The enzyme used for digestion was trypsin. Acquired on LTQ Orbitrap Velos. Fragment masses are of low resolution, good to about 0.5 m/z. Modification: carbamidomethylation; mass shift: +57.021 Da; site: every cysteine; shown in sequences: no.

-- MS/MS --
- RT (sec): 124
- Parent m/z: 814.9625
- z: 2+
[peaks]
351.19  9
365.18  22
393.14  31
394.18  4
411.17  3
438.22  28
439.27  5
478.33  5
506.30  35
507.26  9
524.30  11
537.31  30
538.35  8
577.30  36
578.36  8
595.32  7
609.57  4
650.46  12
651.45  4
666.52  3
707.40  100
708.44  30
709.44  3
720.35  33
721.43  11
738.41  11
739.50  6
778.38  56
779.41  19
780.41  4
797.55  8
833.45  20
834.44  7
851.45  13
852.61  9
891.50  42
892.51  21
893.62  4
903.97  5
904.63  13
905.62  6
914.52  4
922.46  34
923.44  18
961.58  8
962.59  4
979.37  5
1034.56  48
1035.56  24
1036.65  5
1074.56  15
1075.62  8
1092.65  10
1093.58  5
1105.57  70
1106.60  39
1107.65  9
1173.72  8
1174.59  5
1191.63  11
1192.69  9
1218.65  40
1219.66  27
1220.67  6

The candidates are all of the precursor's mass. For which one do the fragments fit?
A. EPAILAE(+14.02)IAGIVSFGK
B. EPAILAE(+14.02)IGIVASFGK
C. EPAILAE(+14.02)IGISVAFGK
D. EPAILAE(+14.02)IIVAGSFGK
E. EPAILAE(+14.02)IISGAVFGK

Pick A, EPAILAE(+14.02)IAGIVSFGK. Matched b and y fragment ions: 21 for A, 16 for B, 14 for C, 15 for D and 14 for E.

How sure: 0.90
Assigned peaks:
* 351.19 = y3
* 438.22 = y4
* 537.31 = y5
* 650.46 = y6
* 707.40 = y7
* 778.38 = y8
* 891.50 = y9
* 1034.56 = y10
* 1105.57 = y11
* 1218.65 = y12
* 666.52 = y13++
* 411.17 = b4
* 524.30 = b5
* 595.32 = b6
* 738.41 = b7
* 851.45 = b8
* 922.46 = b9
* 979.37 = b10
* 1092.65 = b11
* 1191.63 = b12
* 393.14 = b4-H2O
* 506.30 = b5-H2O
* 577.30 = b6-H2O
* 720.35 = b7-H2O
* 833.45 = b8-H2O
* 961.58 = b10-H2O
* 1074.56 = b11-H2O
* 1173.72 = b12-H2O
* 439.27 = y4 M+1
* 507.26 = b5-H2O M+1
* 538.35 = y5 M+1
* 578.36 = b6-H2O M+1
* 651.45 = y6 M+1
* 708.44 = y7 M+1
* 721.43 = b7-H2O M+1
* 739.50 = b7 M+1
* 779.41 = y8 M+1
* 852.61 = b8 M+1
* 892.51 = y9 M+1
* 923.44 = b9 M+1
* 962.59 = b10-H2O M+1
* 1035.56 = y10 M+1
* 1075.62 = b11-H2O M+1
* 1093.58 = b11 M+1
* 1106.60 = y11 M+1
* 1174.59 = b12-H2O M+1
* 1192.69 = b12 M+1
* 1219.66 = y12 M+1